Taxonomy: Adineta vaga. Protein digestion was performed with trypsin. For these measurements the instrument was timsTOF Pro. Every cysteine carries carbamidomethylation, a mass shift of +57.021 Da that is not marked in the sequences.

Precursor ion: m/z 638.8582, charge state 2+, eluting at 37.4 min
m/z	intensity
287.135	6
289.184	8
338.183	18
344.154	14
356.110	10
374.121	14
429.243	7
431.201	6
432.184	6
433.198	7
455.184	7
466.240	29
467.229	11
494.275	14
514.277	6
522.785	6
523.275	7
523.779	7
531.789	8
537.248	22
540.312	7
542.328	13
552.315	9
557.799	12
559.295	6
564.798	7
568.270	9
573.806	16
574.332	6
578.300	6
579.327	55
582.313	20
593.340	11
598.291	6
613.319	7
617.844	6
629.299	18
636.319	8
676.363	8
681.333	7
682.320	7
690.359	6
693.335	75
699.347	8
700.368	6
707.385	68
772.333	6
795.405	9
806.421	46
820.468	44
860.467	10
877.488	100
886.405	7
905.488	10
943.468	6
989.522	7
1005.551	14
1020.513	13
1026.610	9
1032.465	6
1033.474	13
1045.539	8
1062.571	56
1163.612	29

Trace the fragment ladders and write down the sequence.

Precursor m/z 638.8582 at 2+ works out to 1275.702 Da neutral mass.

y series, C-terminal end first, starting from the mass of water plus a proton (19.018):
y2 338.183: +319.165 = a gap that fits R + Y (order open)
y3 466.240: +128.057 = Q
y4 579.327: +113.087 = L/I
y5 707.385: +128.058 = Q
y6 820.468: +113.083 = L/I
y7 877.488: +57.020 = G
y8 1005.551: +128.063 = Q
y9 1062.571: +57.020 = G
y10 1163.612: +101.041 = T
Step from the last y ion to MH+: 113.10 = L/I

Combined: LTGQGLQLQ[319.165 Da]. These steps give only the mass of each gap. Mass does not tell L from I, so L stands for either.

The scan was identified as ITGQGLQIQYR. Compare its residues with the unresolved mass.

The gap of 319.165 is YR, calculated 319.164.
Whole peptide: calculated 1275.694 Da, measured 1275.702.

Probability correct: 99%
What each peak is: 287.135 int. TGQ, 338.183 y2, 344.154 int. TGQG, 466.240 y3, 523.275 y9-NH3(2+), 523.779 y9-NH3(2+) M+1, 531.789 y9(2+), 552.315 b6-H2O, 579.327 y4, 582.313 y10(2+), 690.359 y5-NH3, 707.385 y5, 820.468 y6, 860.467 y7-NH3, 877.488 y7, 1005.551 y8, 1045.539 y9-NH3, 1062.571 y9, 1163.612 y10
Probably mixed in: EEDVLGVCTTR, 2+, precursor 639.81. Ions: 374.121 b3, 537.248 y4, 693.335 y6, 806.421 y7, 905.488 y8, 1020.513 y9